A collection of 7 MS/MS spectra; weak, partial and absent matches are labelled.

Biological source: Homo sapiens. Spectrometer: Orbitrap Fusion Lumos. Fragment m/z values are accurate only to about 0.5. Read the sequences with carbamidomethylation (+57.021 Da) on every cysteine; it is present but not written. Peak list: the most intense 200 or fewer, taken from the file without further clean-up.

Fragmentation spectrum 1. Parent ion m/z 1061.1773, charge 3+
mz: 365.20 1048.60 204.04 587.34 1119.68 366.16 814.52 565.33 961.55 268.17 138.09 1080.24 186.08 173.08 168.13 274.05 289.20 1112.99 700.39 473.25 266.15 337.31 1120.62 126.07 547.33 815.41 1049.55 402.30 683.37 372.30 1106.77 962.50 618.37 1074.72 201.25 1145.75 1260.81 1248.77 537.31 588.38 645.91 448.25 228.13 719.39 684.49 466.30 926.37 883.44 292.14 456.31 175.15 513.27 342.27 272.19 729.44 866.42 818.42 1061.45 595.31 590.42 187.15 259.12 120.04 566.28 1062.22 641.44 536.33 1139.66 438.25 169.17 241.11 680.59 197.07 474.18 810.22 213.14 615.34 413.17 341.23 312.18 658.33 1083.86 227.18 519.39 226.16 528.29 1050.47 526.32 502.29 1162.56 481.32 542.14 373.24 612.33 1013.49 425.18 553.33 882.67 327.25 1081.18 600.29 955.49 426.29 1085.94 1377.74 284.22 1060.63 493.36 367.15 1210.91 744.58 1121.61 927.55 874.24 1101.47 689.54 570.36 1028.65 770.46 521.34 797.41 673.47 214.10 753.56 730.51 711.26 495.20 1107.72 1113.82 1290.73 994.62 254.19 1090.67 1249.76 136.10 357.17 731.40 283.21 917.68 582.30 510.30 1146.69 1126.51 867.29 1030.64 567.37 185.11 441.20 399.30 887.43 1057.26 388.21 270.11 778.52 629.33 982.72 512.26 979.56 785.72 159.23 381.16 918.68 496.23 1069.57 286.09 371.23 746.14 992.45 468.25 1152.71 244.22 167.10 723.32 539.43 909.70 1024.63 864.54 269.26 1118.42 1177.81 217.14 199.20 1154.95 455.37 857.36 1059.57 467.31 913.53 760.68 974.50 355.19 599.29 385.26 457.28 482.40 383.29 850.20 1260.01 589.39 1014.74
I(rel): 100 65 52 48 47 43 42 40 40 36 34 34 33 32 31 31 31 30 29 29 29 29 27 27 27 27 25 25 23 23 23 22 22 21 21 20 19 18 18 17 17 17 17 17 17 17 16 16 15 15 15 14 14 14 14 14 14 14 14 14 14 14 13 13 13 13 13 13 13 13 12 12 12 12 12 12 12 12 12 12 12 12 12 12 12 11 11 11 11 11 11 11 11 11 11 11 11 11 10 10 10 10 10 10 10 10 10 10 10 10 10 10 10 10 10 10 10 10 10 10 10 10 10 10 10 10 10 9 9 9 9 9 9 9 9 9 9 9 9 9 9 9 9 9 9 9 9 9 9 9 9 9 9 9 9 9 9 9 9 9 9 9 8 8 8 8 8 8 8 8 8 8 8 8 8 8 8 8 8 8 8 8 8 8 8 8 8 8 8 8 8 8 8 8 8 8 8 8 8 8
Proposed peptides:
* TVPPAVPGVTFLSGGQS(+79.97)EEEASFNLNAINR 0.60
* TVPPAVPGVTFLS(+79.97)GGQSEEEASFNLNAINR 0.30
* TVPPAVPGVT(+79.97)FLSGGQSEEEASFNLNAINR 0.10
Protein match: Fructose-bisphosphate aldolase C (ALDOC, P09972); Observed mass: 3180.510 Da
Peak identities for the leading candidate: 1048.60 y9, 587.34 y5, 1119.68 y10, 814.52 y7, 565.33 b6, 961.55 y8, 173.08 a2, 289.20 y2, 700.39 y6, 473.25 y4, 1120.62 y10 isotope, 547.33 b6-H2O, 815.41 y7 isotope, 1049.55 y9 isotope, 402.30 y3, 962.50 y8 isotope, 201.25 b2, 1260.81 y23 2+, 1248.77 b13-H2O or y11, 588.38 y5 isotope, 448.25 b5-H2O, 719.39 b8, 466.30 b5, 456.31 y4-NH3, 175.15 y1, 818.42 b9, 120.04 immonium F, 566.28 b6 isotope, 474.18 y4 isotope, 1377.74 y12, 570.36 y5-NH3, 385.26 y3-NH3, 1260.01 y24-H3PO4 2+

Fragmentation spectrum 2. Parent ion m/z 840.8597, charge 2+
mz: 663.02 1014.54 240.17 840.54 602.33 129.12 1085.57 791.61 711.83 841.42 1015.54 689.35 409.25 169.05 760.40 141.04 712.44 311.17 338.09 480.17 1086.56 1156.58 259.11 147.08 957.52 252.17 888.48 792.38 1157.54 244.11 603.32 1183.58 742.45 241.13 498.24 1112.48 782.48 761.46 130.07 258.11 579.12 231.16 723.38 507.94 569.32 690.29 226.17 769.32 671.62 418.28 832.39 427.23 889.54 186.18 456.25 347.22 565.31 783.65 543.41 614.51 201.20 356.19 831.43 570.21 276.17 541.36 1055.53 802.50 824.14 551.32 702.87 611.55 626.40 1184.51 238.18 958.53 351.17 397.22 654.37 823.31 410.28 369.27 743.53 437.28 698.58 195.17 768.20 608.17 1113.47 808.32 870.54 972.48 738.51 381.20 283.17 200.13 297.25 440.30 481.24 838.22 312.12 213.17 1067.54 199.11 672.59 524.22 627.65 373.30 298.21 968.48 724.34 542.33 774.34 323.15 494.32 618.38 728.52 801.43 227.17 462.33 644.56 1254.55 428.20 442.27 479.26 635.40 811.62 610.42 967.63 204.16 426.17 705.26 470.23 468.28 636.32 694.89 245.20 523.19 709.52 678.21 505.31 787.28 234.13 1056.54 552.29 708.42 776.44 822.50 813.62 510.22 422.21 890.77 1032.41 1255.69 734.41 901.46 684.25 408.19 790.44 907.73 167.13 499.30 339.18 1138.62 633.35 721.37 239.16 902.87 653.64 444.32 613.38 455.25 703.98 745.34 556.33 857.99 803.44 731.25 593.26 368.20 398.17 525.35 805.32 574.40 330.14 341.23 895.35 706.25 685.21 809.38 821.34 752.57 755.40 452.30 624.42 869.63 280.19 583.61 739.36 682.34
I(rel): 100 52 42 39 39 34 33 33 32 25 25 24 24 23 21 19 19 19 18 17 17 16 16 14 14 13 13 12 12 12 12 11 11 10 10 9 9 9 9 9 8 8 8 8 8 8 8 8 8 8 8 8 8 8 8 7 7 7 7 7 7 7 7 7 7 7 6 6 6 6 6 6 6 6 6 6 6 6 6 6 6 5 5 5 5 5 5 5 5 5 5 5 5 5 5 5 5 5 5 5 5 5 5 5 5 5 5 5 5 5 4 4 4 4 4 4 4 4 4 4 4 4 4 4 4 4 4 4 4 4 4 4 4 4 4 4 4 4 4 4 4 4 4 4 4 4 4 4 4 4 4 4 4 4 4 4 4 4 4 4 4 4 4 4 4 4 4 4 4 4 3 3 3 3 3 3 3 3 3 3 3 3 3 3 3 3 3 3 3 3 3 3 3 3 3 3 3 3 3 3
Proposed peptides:
* EEPAAAGS(+79.97)GAASPSAAEK 0.99
Elemental formula: C65H106N19O31P; Bond coverage: 16 of 17; Protein match: Myristoylated alanine-rich C-kinase substrate (MARCKS, P29966); Observed mass: 1679.705 Da
Peak identities: 663.02 y16-H3PO4 2+, 1014.54 y12-H3PO4, 602.33 y6, 129.12 y1-H2O, 1085.57 y13-H3PO4, 791.61 p-H3PO4 2+, 711.83 y16 2+, 1015.54 y12-H3PO4 isotope, 689.35 y7, 409.25 b4-H2O, 760.40 y8, 338.09 b3-H2O, 480.17 b5-H2O, 1086.56 y13-H3PO4 isotope, 1156.58 y14-H3PO4, 259.11 b2, 147.08 y1, 957.52 y11-H3PO4, 888.48 y10, 1157.54 y14-H3PO4 isotope, 603.32 y6 isotope, 1183.58 y13, 742.45 y8-H2O, 498.24 b5, 1112.48 y12, 761.46 y8 isotope, 258.11 y2-H2O, 231.16 a2, 507.94 y12-H3PO4 2+, 569.32 b6, 690.29 y7 isotope, 418.28 y4, 427.23 b4, 889.54 y10 isotope, 347.22 y3, 356.19 b3, 831.43 y9, 276.17 y2, 1055.53 y11, 551.32 b6-H2O, 1184.51 y13 isotope, 958.53 y11-H3PO4 isotope, 823.31 b10-H3PO4, 410.28 b4-H2O isotope, 743.53 y8-H2O isotope, 1113.47 y12 isotope, 481.24 b5-H2O isotope, 1254.55 y14, 470.23 a5, 505.31 y5, 1056.54 y11 isotope, 1255.69 y14 isotope, 499.30 b5 isotope

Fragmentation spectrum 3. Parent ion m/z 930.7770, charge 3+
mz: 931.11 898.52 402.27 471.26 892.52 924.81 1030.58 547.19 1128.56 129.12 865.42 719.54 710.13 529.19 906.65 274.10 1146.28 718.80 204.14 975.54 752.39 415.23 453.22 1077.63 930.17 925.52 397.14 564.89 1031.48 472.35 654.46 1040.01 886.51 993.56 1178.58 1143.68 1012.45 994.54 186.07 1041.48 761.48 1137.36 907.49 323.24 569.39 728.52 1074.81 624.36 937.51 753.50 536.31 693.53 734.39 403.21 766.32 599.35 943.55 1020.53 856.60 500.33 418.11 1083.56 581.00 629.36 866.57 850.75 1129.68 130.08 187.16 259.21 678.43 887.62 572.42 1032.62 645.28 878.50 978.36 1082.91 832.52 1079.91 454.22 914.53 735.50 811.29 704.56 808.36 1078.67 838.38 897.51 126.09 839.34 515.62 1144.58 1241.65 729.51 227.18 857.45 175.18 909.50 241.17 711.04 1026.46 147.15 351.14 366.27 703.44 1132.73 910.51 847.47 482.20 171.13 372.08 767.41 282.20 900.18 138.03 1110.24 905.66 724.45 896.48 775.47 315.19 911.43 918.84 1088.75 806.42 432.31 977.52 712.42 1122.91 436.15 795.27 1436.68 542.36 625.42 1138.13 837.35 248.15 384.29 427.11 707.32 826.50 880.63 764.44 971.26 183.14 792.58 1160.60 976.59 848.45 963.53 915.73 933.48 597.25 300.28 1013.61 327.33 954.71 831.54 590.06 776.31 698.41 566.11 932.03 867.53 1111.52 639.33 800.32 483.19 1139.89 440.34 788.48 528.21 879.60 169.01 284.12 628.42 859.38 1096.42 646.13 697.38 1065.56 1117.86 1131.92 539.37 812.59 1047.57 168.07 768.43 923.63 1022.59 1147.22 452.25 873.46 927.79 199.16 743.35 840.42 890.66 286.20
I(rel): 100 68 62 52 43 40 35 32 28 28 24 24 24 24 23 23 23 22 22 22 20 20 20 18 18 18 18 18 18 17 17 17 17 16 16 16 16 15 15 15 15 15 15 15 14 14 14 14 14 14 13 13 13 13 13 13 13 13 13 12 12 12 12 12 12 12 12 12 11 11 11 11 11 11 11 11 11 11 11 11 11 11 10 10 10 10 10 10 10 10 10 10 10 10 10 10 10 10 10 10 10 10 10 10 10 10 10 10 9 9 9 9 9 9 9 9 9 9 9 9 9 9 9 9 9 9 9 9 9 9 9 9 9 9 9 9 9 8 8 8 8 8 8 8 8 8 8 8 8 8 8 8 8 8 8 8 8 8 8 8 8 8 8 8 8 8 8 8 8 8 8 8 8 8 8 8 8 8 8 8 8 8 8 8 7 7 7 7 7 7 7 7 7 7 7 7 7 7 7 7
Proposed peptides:
* EGLDISHLQGQEELLSSQEKS(+79.97)PGTK 0.99
Elemental formula: C114H189N32O47P; Bond coverage: 17 of 24; Protein match: Solute carrier family 12 member 2 (SLC12A2, P55011); Observed mass: 2789.309 Da
Peak identities: 898.52 p-H3PO4 3+, 402.27 y4, 471.26 y5-H3PO4, 924.81 p-H2O 3+, 1030.58 y10-H3PO4, 1128.56 y10, 129.12 y1-H2O, 865.42 b8, 1146.28 b21-H3PO4 2+, 718.80 b13 2+, 975.54 b9-H2O, 752.39 b7, 415.23 b4, 1031.48 y10-H3PO4 isotope, 472.35 y5-H3PO4 isotope, 654.46 b12 2+, 993.56 b9, 1178.58 b11, 1041.48 y9, 734.39 b7-H2O, 403.21 y4 isotope, 599.35 y6-H3PO4, 943.55 y9-H3PO4, 866.57 b8 isotope, 1129.68 y10 isotope, 808.36 y7-H2O, 1241.65 y11, 147.15 y1, 847.47 b8-H2O, 282.20 b3-H2O, 775.47 b14 2+, 1088.75 y19 2+, 1436.68 b13, 248.15 y2, 384.29 y4-H2O, 826.50 y7, 1160.60 b11-H2O, 976.59 b9-H2O isotope, 963.53 y17 2+, 300.28 b3 or y6-H3PO4 2+, 528.21 b5, 697.38 y6, 1047.57 b19 2+

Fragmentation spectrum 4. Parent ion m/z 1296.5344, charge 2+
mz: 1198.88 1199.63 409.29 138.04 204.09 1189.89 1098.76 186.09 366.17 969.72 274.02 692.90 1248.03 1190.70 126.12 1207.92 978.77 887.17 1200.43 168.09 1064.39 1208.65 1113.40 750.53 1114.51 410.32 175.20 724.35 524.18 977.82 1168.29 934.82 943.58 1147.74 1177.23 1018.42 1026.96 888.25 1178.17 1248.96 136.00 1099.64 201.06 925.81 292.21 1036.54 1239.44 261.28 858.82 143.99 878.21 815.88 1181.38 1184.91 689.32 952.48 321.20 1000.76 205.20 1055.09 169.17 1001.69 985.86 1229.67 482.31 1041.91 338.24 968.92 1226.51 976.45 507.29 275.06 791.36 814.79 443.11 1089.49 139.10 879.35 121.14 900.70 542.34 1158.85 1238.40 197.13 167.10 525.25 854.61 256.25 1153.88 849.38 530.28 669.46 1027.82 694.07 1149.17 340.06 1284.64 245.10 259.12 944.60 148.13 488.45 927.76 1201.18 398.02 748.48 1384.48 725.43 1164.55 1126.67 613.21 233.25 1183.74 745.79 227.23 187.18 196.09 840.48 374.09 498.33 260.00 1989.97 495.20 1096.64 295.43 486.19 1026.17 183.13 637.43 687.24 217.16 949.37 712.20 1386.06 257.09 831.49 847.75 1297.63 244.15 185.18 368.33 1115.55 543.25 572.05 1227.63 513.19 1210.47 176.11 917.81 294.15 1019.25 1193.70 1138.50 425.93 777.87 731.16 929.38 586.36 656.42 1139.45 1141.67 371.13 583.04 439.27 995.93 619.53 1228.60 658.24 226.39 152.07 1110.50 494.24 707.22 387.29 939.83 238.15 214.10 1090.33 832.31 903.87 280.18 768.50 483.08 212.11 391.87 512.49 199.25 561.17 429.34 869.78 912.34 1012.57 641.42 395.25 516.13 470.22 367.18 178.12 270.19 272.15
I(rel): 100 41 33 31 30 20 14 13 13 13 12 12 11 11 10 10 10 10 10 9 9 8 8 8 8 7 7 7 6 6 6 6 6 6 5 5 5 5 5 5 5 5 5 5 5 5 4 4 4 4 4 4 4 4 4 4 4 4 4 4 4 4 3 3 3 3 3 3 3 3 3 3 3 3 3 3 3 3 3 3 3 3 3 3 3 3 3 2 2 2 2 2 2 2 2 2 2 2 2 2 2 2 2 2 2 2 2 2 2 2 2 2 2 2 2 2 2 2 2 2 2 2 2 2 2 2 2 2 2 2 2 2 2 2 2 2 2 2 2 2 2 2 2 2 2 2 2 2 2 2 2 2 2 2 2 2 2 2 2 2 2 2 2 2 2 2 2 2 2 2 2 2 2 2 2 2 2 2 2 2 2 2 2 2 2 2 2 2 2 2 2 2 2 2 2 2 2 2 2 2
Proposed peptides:
* AES(+79.97)GDS(+79.97)LGSEDRDLLYSIDAYR 0.75
* AES(+79.97)GDSLGS(+79.97)EDRDLLYSIDAYR 0.20
Protein match: Anillin (ANLN, Q9NQW6); Observed mass: 2591.054 Da
Peak identities for the leading candidate: 409.29 y3, 692.90 y11 2+, 1248.03 p-H3PO4 2+, 1207.92 b11, 978.77 b17 2+, 887.17 y7, 1064.39 y19-H3PO4 2+, 1113.40 y9, 410.32 y3 isotope, 724.35 y6, 524.18 y4, 888.25 y7 isotope, 136.00 immonium Y, 201.06 b2, 525.25 y4 isotope, 340.06 a3, 1384.48 y11, 725.43 y6 isotope

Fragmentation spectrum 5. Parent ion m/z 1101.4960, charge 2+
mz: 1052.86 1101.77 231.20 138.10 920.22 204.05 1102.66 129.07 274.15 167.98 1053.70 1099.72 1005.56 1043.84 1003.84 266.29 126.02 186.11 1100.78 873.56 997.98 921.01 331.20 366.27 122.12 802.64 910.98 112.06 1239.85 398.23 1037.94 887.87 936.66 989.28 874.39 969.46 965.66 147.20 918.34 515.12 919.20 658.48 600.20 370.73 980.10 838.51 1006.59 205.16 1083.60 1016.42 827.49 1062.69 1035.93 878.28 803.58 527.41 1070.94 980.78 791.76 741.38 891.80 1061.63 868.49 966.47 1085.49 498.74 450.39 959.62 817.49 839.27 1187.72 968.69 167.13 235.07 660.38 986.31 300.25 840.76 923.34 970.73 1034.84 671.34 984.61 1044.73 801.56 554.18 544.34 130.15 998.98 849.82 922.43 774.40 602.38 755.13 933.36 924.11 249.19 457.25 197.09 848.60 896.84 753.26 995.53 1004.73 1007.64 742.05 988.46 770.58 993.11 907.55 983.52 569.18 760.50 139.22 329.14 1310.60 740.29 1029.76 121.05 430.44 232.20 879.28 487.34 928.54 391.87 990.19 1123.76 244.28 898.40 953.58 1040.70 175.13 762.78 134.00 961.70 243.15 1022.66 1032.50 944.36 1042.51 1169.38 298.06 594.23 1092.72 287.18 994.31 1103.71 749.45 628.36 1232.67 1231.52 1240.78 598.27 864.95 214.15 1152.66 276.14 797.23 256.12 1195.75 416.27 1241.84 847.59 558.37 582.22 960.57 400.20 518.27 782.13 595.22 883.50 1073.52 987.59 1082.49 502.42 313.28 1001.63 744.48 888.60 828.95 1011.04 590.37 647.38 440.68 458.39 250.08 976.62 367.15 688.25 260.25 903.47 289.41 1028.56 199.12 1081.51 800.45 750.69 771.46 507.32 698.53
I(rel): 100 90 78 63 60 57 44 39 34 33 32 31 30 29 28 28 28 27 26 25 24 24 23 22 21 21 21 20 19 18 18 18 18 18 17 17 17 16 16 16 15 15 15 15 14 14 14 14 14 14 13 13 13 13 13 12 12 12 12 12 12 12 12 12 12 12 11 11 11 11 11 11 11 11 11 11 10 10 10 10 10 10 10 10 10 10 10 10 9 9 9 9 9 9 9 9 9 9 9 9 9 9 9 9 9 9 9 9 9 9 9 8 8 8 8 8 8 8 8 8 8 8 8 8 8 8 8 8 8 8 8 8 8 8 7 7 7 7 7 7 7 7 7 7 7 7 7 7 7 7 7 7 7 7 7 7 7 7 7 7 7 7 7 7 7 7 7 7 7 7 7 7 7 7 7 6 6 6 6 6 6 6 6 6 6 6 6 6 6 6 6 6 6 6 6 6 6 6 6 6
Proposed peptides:
* KHPGGGESDAS(+79.97)PEAGSGGGGVALK 0.60
* KHPGGGES(+79.97)DASPEAGSGGGGVALK 0.35
Protein match: Large neutral amino acids transporter small subunit 2 (SLC7A8, Q9UHI5); Observed mass: 2200.977 Da
Peak identities for the leading candidate: 1052.86 p-H3PO4 2+, 920.22 y22-H3PO4 2+ or y21 2+, 129.07 y1-H2O, 1005.56 b11-H3PO4, 266.29 b2, 873.56 y11, 331.20 y3, 802.64 y10, 1239.85 y15-H3PO4, 936.66 b10 or b21 2+, 874.39 y11 isotope, 147.20 y1, 658.48 y8, 1006.59 b11-H3PO4 isotope, 803.58 y10 isotope, 1085.49 b11-H2O, 544.34 y6, 249.19 b2-NH3, 770.58 y17 2+, 430.44 y4, 487.34 y5, 1231.52 b13-H3PO4, 1240.78 y15-H3PO4 isotope, 847.59 b9-H2O, 313.28 y3-H2O, 260.25 y2

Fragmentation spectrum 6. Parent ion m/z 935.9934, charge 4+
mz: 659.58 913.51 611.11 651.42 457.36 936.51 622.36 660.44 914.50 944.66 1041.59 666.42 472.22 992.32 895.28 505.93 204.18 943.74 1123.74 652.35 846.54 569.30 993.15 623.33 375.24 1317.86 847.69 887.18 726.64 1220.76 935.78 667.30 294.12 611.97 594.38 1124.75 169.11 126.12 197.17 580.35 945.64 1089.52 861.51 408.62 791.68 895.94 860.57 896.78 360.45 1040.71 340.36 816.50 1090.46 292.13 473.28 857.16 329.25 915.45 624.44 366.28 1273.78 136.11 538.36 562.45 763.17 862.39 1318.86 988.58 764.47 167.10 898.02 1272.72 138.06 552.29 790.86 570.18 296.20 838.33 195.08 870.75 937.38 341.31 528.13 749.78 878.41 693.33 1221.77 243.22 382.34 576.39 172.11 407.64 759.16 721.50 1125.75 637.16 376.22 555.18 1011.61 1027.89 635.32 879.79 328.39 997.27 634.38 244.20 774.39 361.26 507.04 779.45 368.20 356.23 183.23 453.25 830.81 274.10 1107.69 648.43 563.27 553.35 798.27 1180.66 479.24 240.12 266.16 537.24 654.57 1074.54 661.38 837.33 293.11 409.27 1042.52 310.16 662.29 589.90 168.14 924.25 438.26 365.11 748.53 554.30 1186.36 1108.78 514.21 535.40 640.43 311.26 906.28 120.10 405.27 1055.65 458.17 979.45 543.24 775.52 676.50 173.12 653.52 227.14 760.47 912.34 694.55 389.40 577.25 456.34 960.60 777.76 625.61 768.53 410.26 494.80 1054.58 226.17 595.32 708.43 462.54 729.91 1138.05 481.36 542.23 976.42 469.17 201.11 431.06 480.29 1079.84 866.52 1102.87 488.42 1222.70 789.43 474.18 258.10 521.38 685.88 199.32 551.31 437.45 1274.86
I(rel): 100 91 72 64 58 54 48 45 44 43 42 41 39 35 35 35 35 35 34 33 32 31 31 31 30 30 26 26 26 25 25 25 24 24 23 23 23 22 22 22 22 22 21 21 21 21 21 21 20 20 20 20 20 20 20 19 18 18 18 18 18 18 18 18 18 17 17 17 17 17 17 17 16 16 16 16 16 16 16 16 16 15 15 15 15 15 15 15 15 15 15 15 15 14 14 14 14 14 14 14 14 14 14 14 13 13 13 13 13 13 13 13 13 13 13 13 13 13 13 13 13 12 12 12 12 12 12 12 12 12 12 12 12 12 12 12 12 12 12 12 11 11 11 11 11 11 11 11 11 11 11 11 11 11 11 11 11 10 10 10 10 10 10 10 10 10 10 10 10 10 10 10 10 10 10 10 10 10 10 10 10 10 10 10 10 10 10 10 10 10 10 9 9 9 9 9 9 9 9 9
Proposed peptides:
* GNLPVVAPPVPCAPPPPPPPPPPT(+79.97)PPPLPPASVLSDK 0.99
Elemental formula: C173H271N40O48PS; Bond coverage: 14 of 36; Protein match: WAS/WASL-interacting protein family member 3 (WIPF3, A6NGB9); Observed mass: 3739.944 Da
Peak identities: 659.58 y13 2+, 913.51 y9, 611.11 y12 2+, 651.42 b7, 457.36 y9 2+, 914.50 y9 isotope, 944.66 b10, 992.32 y20-H3PO4 2+ or y19 2+, 943.74 y19-H3PO4 2+ or y18 2+, 1123.74 y11, 652.35 b7 isotope, 1317.86 y13, 1220.76 y12, 1124.75 y11 isotope, 580.35 b6, 945.64 b10 isotope, 816.50 y8, 1318.86 y13 isotope, 1272.72 b13, 1221.77 y12 isotope, 382.34 b4, 172.11 b2, 648.43 y6, 748.53 b8, 481.36 b5

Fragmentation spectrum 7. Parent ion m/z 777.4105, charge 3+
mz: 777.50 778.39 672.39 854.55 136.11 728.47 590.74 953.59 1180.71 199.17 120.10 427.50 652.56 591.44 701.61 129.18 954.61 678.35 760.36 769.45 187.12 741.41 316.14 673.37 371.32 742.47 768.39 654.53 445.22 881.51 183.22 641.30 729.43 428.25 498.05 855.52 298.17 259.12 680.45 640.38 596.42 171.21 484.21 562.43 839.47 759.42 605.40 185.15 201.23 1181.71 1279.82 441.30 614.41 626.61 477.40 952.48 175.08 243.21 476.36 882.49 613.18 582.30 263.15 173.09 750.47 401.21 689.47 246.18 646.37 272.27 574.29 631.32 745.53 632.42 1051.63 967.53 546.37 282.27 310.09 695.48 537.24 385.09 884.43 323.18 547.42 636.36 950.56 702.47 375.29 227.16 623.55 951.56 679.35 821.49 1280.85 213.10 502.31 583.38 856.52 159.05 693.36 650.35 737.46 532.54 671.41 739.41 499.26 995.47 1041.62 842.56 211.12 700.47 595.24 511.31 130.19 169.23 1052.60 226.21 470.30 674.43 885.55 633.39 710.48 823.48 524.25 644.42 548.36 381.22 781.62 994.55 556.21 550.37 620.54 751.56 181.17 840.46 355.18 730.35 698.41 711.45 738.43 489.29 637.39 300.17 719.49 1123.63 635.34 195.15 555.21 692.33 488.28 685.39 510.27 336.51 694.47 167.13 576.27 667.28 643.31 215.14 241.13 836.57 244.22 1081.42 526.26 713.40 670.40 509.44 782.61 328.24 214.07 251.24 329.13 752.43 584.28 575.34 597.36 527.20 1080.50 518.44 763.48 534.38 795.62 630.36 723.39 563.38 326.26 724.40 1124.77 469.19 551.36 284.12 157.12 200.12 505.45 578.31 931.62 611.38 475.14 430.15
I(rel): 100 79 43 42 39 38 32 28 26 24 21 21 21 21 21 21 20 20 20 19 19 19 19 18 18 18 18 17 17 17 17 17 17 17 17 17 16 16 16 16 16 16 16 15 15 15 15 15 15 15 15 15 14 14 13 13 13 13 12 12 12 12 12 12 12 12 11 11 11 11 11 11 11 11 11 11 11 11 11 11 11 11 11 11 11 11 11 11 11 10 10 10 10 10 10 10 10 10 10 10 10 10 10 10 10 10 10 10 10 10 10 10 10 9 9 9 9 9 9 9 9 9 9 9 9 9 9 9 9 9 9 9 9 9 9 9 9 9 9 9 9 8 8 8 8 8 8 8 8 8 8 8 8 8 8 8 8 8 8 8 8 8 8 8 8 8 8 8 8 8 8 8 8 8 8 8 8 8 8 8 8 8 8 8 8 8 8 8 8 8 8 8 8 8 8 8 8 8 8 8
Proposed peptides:
* LLSRPQDALEGVVLS(+79.97)PSLEAR 0.75
* LLSRPQDALEGVVLSPS(+79.97)LEAR 0.25
Protein match: ATPase family AAA domain-containing protein 3A (ATAD3A, Q9NVI7); Observed mass: 2329.210 Da
Peak identities for the leading candidate: 672.39 y6, 854.55 y8-H3PO4, 590.74 b11 2+, 953.59 y9-H3PO4, 1180.71 b11, 199.17 a2, 954.61 y9-H3PO4 isotope, 741.41 y7-H3PO4, 673.37 y6 isotope, 881.51 b8, 498.05 b9 2+, 855.52 y8-H3PO4 isotope, 640.38 b12 2+, 562.43 b10 2+, 839.47 y7, 1181.71 b11 isotope, 1279.82 b12, 441.30 b8 2+, 952.48 y8, 175.08 y1, 246.18 y2, 1051.63 y9, 695.48 b6, 375.29 y3, 227.16 b2, 1280.85 b12 isotope, 470.30 b4 or y4-H2O, 994.55 b9, 840.46 y7 isotope, 1123.63 b10, 488.28 y4